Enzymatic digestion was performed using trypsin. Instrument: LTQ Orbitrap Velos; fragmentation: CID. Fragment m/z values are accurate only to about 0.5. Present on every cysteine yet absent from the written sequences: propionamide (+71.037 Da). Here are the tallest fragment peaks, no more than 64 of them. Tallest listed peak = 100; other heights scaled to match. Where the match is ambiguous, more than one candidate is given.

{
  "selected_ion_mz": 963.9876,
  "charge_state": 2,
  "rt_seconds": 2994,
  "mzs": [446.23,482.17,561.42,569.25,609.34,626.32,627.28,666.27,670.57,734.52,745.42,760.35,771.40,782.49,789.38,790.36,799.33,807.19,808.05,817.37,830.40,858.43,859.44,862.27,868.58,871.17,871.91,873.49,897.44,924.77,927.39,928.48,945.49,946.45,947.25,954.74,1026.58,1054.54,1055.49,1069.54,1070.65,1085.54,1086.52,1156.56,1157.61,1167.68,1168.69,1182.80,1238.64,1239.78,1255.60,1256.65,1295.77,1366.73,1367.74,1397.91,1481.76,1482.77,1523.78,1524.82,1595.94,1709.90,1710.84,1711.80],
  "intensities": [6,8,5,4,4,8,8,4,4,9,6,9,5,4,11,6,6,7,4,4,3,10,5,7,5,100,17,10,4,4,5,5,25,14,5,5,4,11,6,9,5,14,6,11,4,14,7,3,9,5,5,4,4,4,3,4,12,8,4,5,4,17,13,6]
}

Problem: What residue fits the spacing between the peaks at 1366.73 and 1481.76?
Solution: Peak-to-peak difference 115.03; matches aspartate (D), residue mass 115.03.

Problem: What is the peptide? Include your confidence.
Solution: ADGSEERLPVLAQDLDAK, 0.99

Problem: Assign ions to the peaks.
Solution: y4 (446.23), y5 (561.42), y13²⁺ (734.52), b7 (745.42), y7 (760.35), a8 (830.40), b8 (858.43), b8 M+1 (859.44), y16²⁺ (871.17), y8 (873.49), y17²⁺ (928.48), a10 (1026.58), b10 (1054.54), b10 M+1 (1055.49), y10 (1069.54), y10 M+1 (1070.65), b11 (1167.68), b11 M+1 (1168.69), y11 (1182.80), b12 (1238.64), b12 M+1 (1239.78), b13 (1366.73), b13 M+1 (1367.74), b14 (1481.76), b14 M+1 (1482.77), b16 (1709.90), b16 M+1 (1710.84)

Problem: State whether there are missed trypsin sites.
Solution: 1, on the C-terminal side of R7.

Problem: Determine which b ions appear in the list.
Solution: b7, b8, b10, b11, b12, b13, b14 and b16.